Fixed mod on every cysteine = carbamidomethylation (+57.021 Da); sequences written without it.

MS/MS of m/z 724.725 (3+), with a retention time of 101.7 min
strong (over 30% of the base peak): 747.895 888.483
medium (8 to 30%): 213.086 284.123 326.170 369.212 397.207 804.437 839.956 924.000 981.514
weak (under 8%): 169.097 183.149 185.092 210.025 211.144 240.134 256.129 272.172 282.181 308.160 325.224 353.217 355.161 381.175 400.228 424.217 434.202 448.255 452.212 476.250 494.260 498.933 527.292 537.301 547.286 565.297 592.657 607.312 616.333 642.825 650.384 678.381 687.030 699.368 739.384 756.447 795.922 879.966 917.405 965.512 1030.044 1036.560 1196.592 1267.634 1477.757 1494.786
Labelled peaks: 888.483 = y16++; 747.895 = y13++; 981.514 = y18++; 284.123 = internal-PDA; 924.000 = y17++; 213.086 = internal-PD; 326.170 = b3; 397.207 = b4; 839.956 = y15++; 804.437 = y14++; 369.212 = a4; 565.297 = b6; 169.097 = internal-AP; 282.181 = internal-PAL; 183.149 = a2; 687.030 = y19+++; 1030.044 = y19++; 211.144 = b2; 537.301 = a6; 452.212 = internal-PDAPA; 739.384 = y13-NH3++; 965.512 = y8-NH3; 650.384 = a7; 642.825 = y11++; 185.092 = internal-PD-CO; 678.381 = b7; 699.368 = y12++; 308.160 = b3-H2O; 756.447 = y6; 1477.757 = y13-NH3; 879.966 = y16-NH3++; 355.161 = internal-DAPA; 240.134 = internal-APA; 616.333 = y17+++; 272.172 = y2; 607.312 = y10++; 400.228 = y3; 1196.592 = y10-NH3; 1494.786 = y13; 527.292 = y9++; 381.175 = internal-PDAP; 353.217 = internal-APAL; 476.250 = b5-H2O; 494.260 = b5; 547.286 = b6-H2O; 795.922 = y14-NH3++; 1036.560 = y9-NH3
Shortlist: {"LPDAPALPLACAPESIRQPR": "99%"}
Mods: only the fixed ones
Calculated mass: 2171.1521 Da
Backbone bonds with an ion: 14 of 19
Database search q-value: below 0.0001
Source protein: Pyochelin synthetase PchE (pchE, G3XCV2)
Position in protein: 298-317
Species: Pseudomonas aeruginosa
Neutral mass: 2171.153 Da
Order not shown by the fragments: A12-E14, S15-R17, P19-R20

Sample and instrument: Origin (species): Pseudomonas aeruginosa PAO1. Recorded for this sample: strain: PAO1; material: cell lysate; medium: iron-starvation medium. Digestion: trypsin. Mass spectrometer: Q Exactive.